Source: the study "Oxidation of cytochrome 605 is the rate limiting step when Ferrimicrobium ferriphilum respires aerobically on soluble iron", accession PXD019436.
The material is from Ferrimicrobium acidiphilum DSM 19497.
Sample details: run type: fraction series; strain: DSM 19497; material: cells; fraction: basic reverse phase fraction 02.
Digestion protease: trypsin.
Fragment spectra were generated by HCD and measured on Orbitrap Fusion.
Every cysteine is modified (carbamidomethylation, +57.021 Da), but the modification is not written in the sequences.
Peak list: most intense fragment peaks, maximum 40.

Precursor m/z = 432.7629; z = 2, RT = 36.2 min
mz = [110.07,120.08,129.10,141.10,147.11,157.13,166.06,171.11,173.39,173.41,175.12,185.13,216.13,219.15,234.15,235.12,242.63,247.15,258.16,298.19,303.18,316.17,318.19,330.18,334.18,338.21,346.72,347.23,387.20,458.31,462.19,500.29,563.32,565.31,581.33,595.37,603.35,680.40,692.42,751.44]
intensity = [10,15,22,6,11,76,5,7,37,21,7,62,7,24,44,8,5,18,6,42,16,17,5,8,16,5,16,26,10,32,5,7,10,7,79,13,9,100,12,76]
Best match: LAVFSLSK
P(correct): 0.99
Competing matches: -
Modifications: none
Precursor mass error: -0.5 ppm
Explained intensity: 69%
Backbone bonds with an ion: 6 of 7
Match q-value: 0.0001
Source protein: LL-diaminopimelate aminotransferase (dapL, A0A0D8FVU1)
Organism: Ferrimicrobium acidiphilum
Residues whose order the peaks leave open: F4-S5
Assigned peaks: 120.08 (imm(F)); 129.10 (y1-H2O); 147.11 (y1); 157.13 (a2); 171.11 (internal-AV); 185.13 (b2); 216.13 (y2-H2O); 219.15 (internal-VF-CO); 234.15 (y2); 247.15 (internal-VF); 316.17 (internal-VFS-H2O); 334.18 (internal-VFS); 347.23 (y3); 500.29 (b5-H2O); 563.32 (y5-H2O); 581.33 (y5); 680.40 (y6); 751.44 (y7)
Further peaks fit a co-eluting peptide: KFVLDPHGLLR (3+, m/z 432.26): 175.12 (y1); 458.31 (y4); 595.37 (y5); 603.35 (b5); 692.42 (y6)